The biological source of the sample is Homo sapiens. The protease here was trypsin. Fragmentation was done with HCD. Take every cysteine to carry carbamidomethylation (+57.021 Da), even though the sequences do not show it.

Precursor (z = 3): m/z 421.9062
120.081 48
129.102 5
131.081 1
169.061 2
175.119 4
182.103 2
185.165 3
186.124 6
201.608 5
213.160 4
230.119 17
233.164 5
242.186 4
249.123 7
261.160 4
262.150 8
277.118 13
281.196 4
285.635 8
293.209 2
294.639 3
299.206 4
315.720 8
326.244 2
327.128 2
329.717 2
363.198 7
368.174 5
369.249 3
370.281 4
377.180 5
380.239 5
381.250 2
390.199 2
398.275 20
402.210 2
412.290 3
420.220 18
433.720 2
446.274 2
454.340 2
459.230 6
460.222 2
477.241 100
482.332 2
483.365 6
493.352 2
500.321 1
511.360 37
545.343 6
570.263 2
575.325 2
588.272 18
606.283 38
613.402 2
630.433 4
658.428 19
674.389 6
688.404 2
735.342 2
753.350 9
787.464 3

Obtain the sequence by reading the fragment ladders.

Precursor: m/z 421.9062; charge: 3+; neutral mass: 1262.697 Da.

The y series is read from the C-terminus and starts from water plus a proton (19.018):
y1 175.119: +156.101 = R
y2 262.150: +87.031 = S
y3 363.198: +101.048 = T
y4 420.220: +57.022 = G
y5 477.241: +57.021 = G
y6 606.283: +129.042 = E
y7 753.350: +147.067 = F
Remaining mass between the last y ion and MH+: 510.35 = an unresolved gap

b series, reading in from the N-terminus, initial value a proton (1.007):
b2 186.124: +185.117 = possibly G + K
b3 299.206: +113.082 = L/I
b4 398.275: +99.069 = V
b5 511.360: +113.085 = L/I
b6 658.428: +147.068 = F
b7 787.464: +129.036 = E

Result: [gap 185.117]LVLFEGGTSR, incomplete where a mass is shown. Leu and Ile weigh the same, so both are written L.

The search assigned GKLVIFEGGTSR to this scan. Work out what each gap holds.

GK accounts for the 185.117 gap (calc. 185.116).
Whole peptide: calculated 1262.698 Da, measured 1262.697.

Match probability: 99%
Labelled peaks:
m/z 120.081: immonium F
m/z 175.119: y1
m/z 182.103: y3++
m/z 185.165: internal-LV-CO
m/z 186.124: b2
m/z 201.608: y4-H2O++
m/z 213.160: internal-LV
m/z 230.119: y5-H2O++
m/z 233.164: internal-IF-CO
m/z 242.186: internal-KL
m/z 249.123: internal-FE-CO
m/z 261.160: internal-IF
m/z 262.150: y2
m/z 277.118: internal-FE
m/z 281.196: b3-H2O
m/z 294.639: y6-H2O++
m/z 299.206: b3
m/z 326.244: internal-LVI
m/z 329.717: b6++
m/z 363.198: y3
m/z 368.174: y7-H2O++
m/z 370.281: a4
m/z 377.180: y7++
m/z 381.250: b4-NH3
m/z 390.199: internal-IFE
m/z 398.275: b4
m/z 402.210: y4-H2O
m/z 420.220: y4
m/z 433.720: y8++
m/z 454.340: internal-KLVI
m/z 459.230: y5-H2O
m/z 477.241: y5
m/z 483.365: a5
m/z 493.352: b5-H2O
m/z 511.360: b5
m/z 588.272: y6-H2O
m/z 606.283: y6
m/z 630.433: a6
m/z 658.428: b6
m/z 735.342: y7-H2O
m/z 753.350: y7
m/z 787.464: b7